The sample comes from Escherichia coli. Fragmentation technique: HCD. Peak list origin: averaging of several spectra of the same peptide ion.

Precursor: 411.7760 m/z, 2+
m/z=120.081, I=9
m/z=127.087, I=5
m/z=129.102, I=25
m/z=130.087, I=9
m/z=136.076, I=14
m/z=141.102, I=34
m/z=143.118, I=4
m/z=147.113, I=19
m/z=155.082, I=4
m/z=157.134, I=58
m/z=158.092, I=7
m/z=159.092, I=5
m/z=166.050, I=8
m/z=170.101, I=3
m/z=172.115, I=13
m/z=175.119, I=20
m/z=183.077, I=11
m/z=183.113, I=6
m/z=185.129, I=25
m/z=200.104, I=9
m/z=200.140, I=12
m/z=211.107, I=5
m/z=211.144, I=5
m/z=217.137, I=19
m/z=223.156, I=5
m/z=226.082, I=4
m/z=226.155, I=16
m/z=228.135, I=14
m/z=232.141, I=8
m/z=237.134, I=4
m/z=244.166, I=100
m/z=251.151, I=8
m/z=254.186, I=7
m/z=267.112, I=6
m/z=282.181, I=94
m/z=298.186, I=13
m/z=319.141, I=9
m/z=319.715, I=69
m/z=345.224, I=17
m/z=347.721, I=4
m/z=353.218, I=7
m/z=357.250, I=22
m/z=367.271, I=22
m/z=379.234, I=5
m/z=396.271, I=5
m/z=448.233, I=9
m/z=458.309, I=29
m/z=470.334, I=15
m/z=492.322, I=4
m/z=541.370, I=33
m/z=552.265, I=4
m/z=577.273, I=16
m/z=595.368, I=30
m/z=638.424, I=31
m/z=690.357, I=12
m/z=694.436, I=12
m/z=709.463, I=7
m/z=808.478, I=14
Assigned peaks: 147.113: y1, 244.166: y2, 357.250: y3, 470.334: y4, 541.370: y5, 638.424: y6, 319.715: y6++, 709.463: y7, 185.129: b2, 282.181: b3, 353.218: b4, 129.102: y1-H2O, 130.087: y1-NH3, 226.155: y2-H2O, 157.134: a2, 254.186: a3, 211.144: int LP, 492.322: int PAILP
Peptide: IAPAILPK
Certainty: secure, 99%
Also possible: n/a
Molecular formula: C40H71N9O9 | Calculated monoisotopic mass: 821.5375 Da | Share of listed intensity explained: 55% | Bonds covered: 7 of 7